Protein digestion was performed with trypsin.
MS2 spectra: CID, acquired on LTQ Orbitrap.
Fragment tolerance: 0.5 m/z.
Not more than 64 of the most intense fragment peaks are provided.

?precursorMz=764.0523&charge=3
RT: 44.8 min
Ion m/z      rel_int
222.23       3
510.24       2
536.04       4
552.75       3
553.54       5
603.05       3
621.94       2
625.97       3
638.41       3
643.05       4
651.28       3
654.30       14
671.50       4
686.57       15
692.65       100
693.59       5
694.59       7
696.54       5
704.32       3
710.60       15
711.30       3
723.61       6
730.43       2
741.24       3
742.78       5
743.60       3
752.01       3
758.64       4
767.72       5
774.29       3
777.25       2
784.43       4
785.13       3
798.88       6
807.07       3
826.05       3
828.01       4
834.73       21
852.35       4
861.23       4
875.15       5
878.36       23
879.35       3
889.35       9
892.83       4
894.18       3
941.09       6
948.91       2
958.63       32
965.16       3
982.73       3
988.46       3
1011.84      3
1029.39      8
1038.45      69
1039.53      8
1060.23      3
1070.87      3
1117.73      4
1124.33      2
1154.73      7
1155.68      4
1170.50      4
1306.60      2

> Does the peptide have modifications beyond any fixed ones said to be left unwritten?
Yes. Reportable: carbamidomethylation on C3, carbamidomethylation on C4 and oxidation on M18.

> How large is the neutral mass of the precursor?
2289.135 Da, obtained as 3 × (m/z − 1.00728).

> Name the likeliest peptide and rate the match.
TLC[+57.0215]C[+57.0215]STFLGDFVPVSIKM[+15.9949]AK (prob. 0.99)

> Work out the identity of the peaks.
y8+ 889.35, y11++ 625.97, y12++ 654.30, y13++ 710.60, y16++ 878.36, y17++ 958.63, y18++ 1038.45, b6+ 723.61, b12-H2O++ 692.65

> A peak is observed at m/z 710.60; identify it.
The peak at m/z 710.60 is y13++: the last 13 residues (LGDFVPVSIKMAK), charge 2+.

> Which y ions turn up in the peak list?
y8, y11, y12, y13, y16, y17 and y18.

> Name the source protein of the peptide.
Cell fate regulator YaaT (PSP1 superfamily) (C8U37_11617, A0A2T5IFQ9), residues 164 to 183.

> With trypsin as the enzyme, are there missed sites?
Total missed: 1 (after K17).